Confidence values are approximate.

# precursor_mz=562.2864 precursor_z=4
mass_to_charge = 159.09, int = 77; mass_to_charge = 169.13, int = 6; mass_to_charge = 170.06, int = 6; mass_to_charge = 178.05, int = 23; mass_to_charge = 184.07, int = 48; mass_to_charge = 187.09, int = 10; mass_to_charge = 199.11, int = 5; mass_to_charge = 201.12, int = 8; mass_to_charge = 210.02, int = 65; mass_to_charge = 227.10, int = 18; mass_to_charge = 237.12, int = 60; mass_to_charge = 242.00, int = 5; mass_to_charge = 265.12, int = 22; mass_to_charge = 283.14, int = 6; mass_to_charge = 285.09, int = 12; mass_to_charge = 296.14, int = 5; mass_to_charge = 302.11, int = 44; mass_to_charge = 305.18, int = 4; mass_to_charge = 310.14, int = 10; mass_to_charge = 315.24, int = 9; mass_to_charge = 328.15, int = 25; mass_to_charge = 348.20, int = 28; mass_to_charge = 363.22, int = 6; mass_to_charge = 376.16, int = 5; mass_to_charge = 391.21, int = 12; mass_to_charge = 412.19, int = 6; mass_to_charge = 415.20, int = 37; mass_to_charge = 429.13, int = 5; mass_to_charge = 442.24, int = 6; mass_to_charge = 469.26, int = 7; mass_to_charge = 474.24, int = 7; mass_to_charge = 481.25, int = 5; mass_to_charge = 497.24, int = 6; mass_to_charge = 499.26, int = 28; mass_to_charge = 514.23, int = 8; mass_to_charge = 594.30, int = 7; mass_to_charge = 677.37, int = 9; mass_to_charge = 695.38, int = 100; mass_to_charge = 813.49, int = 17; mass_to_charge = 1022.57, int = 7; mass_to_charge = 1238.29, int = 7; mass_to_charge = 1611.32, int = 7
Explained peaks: 159.09 is Imm-W, 199.11 is int(PE-28), 227.10 is int(PE), 237.12 is a2, 265.12 is b2, 296.14 is int(GHT), 302.11 is int(WD), 305.18 is y3, 310.14 is int(PET-18), 328.15 is int(PET), 348.20 is y7^2+, 391.21 is int(PVGH), 412.19 is b3, 415.20 is int(IWD), 442.24 is y4, 481.25 is y5-18, 499.26 is y5, 514.23 is int(PETW), 677.37 is y7-18, 695.38 is y7, 1022.57 is y10
Suggested sequence: TYFPETWIWDLVPVGHTGK, good, 90%
PTMs: none
Chemical formula: C109H152N24O28
Mass error: -1.9 ppm
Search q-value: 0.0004
Neutral mass: 2245.116 Da

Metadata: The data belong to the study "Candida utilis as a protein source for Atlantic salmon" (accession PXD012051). The sample derives from Salmo salar. Sample conditions: material: blood plasma. Enzyme used for proteolysis: trypsin. Acquisition instrument: Q Exactive.